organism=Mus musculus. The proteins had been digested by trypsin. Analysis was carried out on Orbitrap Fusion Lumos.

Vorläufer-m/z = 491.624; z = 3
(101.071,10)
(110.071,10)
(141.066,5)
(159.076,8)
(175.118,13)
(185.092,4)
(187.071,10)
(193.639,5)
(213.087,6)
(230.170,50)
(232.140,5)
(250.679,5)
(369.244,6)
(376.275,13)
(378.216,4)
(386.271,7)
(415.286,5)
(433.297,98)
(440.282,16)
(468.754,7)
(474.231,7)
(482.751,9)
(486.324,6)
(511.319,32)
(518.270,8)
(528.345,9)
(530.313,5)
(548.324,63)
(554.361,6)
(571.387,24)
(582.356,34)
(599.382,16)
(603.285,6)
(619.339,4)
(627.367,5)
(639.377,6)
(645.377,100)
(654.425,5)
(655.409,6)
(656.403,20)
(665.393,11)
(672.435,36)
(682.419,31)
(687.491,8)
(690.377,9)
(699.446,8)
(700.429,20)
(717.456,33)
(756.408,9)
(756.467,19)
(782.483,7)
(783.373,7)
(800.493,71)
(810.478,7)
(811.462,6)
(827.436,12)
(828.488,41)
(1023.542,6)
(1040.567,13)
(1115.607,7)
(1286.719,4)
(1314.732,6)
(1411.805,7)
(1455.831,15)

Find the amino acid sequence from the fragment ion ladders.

Precursor record: m/z 491.624 | charge 3+ | neutral mass 1471.850 Da.

y ladder, starting at 19.018 for water plus a proton, read from the C-terminus:
y1 376.275: +357.257 = K(+229.16)
y2 433.297: +57.022 = G
y3 548.324: +115.027 = D
y4 645.377: +97.053 = P
Delta (MH+ - last y): 827.48 = a gap that this step does not resolve

Take a proton (1.007) as the start and read the b series from the N-terminus:
b1 386.271: +385.264 = R with the terminal +229.16
b3 528.345: +142.074 = maybe A + A
b4 599.382: +71.037 = A
b5 700.429: +101.047 = T
b6 828.488: +128.059 = Q
b8 1040.567: +212.079 = possibly D + P
(MH+ - H2O) less the final b ion: 414.28 = possibly G + K(+229.16)

So far the sequence reads (tmt)-R{142.074}ATQPDGK(tmt), with masses in place of the unread parts.

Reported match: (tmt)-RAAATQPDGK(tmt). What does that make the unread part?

142.074 Da is AA, whose residues add up to 142.074.
The peptide's calculated mass is 1471.851 Da.

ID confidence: 99%
Ions assigned: 101.071 immonium Q, 185.092 int(PD-CO), 193.639 b1++, 213.087 int(PD), 230.170 tag ion, 376.275 y1+, 378.216 y5-H2O++, 386.271 b1+, 415.286 y2-H2O+, 433.297 y2+, 440.282 b2-NH3+, 511.319 b3-NH3+, 528.345 b3+, 530.313 y3-H2O+, 548.324 y3+, 571.387 a4+, 582.356 b4-NH3+, 599.382 b4+, 627.367 y4-H2O+, 645.377 y4+, 672.435 a5+, 682.419 b5-H2O+, 700.429 b5+, 756.408 y5-NH3+, 800.493 a6+, 810.478 b6-H2O+, 811.462 b6-NH3+, 828.488 b6+, 1023.542 b8-NH3+, 1040.567 b8+